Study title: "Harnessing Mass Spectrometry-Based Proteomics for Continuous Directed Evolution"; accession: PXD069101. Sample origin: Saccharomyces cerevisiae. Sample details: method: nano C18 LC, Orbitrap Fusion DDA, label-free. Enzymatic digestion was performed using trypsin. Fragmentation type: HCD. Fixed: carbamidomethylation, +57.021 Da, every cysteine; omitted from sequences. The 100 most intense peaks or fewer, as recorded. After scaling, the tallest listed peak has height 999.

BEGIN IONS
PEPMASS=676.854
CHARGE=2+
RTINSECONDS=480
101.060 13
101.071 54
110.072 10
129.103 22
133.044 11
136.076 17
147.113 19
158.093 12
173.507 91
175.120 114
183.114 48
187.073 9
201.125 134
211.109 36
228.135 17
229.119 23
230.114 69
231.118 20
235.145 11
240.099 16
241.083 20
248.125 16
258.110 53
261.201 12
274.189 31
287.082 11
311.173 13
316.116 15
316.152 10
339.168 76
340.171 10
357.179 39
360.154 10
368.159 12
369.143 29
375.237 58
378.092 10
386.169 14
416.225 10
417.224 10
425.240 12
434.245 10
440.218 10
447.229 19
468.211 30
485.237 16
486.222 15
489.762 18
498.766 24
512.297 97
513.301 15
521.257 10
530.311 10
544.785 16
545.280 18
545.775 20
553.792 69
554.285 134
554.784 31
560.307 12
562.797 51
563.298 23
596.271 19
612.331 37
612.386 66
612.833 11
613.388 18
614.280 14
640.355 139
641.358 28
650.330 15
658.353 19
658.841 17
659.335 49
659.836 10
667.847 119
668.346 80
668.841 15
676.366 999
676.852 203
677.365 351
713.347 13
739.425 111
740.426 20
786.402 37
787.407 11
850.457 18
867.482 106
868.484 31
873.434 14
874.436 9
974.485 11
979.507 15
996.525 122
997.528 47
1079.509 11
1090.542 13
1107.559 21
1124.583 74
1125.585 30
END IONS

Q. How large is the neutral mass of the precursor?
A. It is 1351.693 Da, since (m/z − 1.00728) × 2 gives that value.

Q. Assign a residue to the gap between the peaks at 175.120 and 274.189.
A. The observed gap, 99.069, agrees with the residue mass of valine (V), 99.068.

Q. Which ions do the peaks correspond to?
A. 101.07 immonium Q | 110.07 immonium H | 158.09 y1-NH3 | 175.12 y1 | 201.13 a2 | 211.11 b2-H2O | 228.14 int(VQ) | 229.12 b2 | 230.11 int(QE-CO) | 231.12 int(QE-CO) M+1 | 240.10 int(QE-H2O) | 258.11 int(QE) | 274.19 y2 | 339.17 b3-H2O | 340.17 b3-H2O M+1 | 357.18 b3 | 368.16 int(QEQ-H2O) | 375.24 y3 | 386.17 int(QEQ) | 425.24 y7-H2O++ | 434.25 y7++ | 468.21 b4-H2O | 485.24 int(VQEQ) | 486.22 b4 | 489.76 y8-H2O++ | 498.77 y8++ | 512.30 y4 | 513.30 y4 M+1 | 553.79 y9-H2O++ | 554.29 y9-NH3++ | 554.78 y9-NH3++ M+1 | 562.80 y9++ | 563.30 y9++ M+1 | 596.27 b5-H2O | 612.33 y10++ | 612.83 y10++ M+1 | 614.28 b5 | 640.36 y5 | 641.36 y5 M+1 | 667.85 parent-H2O++ | 668.35 parent-H2O++ M+1 | 676.85 parent++ | 713.35 b6 | 739.43 y6 | 740.43 y6 M+1 | 850.46 y7-NH3 | 867.48 y7 | 868.48 y7 M+1 | 979.51 y8-NH3 | 996.53 y8 | 997.53 y8 M+1 | 1079.51 b9 | 1107.56 y9-NH3 | 1124.58 y9 | 1125.59 y9 M+1

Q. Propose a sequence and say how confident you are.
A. EVQEQVQHTVR
Estimated confidence: 99%